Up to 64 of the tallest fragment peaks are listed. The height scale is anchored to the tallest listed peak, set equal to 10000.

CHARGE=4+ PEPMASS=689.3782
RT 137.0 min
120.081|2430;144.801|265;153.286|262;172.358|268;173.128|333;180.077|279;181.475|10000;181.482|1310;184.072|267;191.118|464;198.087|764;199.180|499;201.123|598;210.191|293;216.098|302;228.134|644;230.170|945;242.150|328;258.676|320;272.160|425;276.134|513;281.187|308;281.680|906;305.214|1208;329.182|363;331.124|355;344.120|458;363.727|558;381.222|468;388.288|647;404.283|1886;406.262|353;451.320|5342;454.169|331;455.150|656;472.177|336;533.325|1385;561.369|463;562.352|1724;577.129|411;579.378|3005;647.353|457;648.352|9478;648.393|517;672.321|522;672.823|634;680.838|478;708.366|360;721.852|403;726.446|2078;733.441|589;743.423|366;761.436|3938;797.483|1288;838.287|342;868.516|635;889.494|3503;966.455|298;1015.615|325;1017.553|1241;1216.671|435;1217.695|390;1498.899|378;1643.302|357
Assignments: b3+ at 648.35, y1+ at 451.32, b4+ at 761.44, b5+ at 889.49, y2+ at 579.38, Imm-F at 120.08, y3+ at 726.45, b1+ at 404.28, y2-NH3+ at 562.35, b2+ at 533.33, y4+ at 797.48, b6+ at 1017.55, tag ion at 305.21, y2-NH3++ at 281.68, int QS-H2O at 198.09, int VQ at 228.13, y5+ at 868.52, int SL at 201.12, a4+ at 733.44, y3++ at 363.73, int FQ at 276.13, y2-H2O+ at 561.37, int NND at 344.12, int SLA at 272.16, b4-H2O+ at 743.42, int QSL at 329.18, int QNND at 472.18, int SL-CO at 173.13, int IQ at 242.15, int QS at 216.10
Top candidate: (+304.21)-VEDIQQNNDVVQSLAAFQK(+304.21), probability 0.99
Formula: C108[13C]14H198N28[15N]4O39
Theoretical neutral mass: 2753.4845 Da
Mass error: -0.3 ppm
Source protein: Bifunctional apoptosis regulator (Bfar, Q8R079)
Position in protein: 103-121
Taxon: Mus musculus
Neutral mass: 2753.484 Da
Stretches of unproven order: N7-L14

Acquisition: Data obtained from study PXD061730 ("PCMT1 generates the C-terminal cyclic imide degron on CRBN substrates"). Organisms in this study: Homo sapiens and Mus musculus. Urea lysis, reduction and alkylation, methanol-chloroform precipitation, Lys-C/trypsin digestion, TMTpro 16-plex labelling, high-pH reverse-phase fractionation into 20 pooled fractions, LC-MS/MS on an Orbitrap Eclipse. Experimental condition: run type: fraction series; material: hippocampus; tmt channels: wild type and Crbn knockout mice (4 each); fraction: 10. The enzyme used for digestion was trypsin. Spectra were recorded on Orbitrap Eclipse using HCD fragmentation.